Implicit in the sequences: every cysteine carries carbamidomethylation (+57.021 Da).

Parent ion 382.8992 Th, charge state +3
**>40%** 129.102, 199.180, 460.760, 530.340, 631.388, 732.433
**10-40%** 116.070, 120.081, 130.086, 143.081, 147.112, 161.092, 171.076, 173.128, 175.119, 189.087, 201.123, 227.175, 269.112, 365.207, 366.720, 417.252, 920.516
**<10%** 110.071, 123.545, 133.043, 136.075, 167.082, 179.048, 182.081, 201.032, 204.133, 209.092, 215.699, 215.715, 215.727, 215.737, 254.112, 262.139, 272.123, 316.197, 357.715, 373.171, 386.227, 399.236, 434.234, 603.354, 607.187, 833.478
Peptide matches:
  IISTTTLNKR [near certain]
Mods: none; Precursor mass error: -0.9 ppm; Explained intensity: 62%; Bond coverage: 7 of 9; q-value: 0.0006
Annotation:
| m/z | ion |
|---|---|
| 199.180 | a2 |
| 732.433 | y6 |
| 631.388 | y5 |
| 460.760 | y8²⁺ |
| 530.340 | y4 |
| 175.119 | y1 |
| 366.720 | y6²⁺ |
| 417.252 | y3 |
| 189.087 | int ST |
| 201.123 | int IS |
| 161.092 | int ST-CO |
| 173.128 | int IS-CO |
| 920.516 | y8 |
| 171.076 | int ST-H2O |
| 227.175 | b2 |
| 357.715 | y6-H2O²⁺ |
| 316.197 | y5²⁺ |
| 833.478 | y7 |

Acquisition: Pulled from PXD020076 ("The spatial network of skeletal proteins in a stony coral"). The sample was taken from Stylophora pistillata. The study maps spatial protein–protein interactions among the organic matrix proteins embedded in the skeleton of the stony coral Stylophora pistillata. Cleaned, powdered skeleton was chemically cross-linked with BS3, then decalcified in EDTA, giving EDTA-soluble and EDTA-insoluble protein fractions. Cross-linked peptides were identified by tandem mass spectrometry to build interaction networks. Sample details: material: skeleton (cleaned skeletal powder); treatment: BS3 cross-linking; extract: EDTA-soluble skeletal organic matrix. enzyme=trypsin. Measured on Q Exactive HF.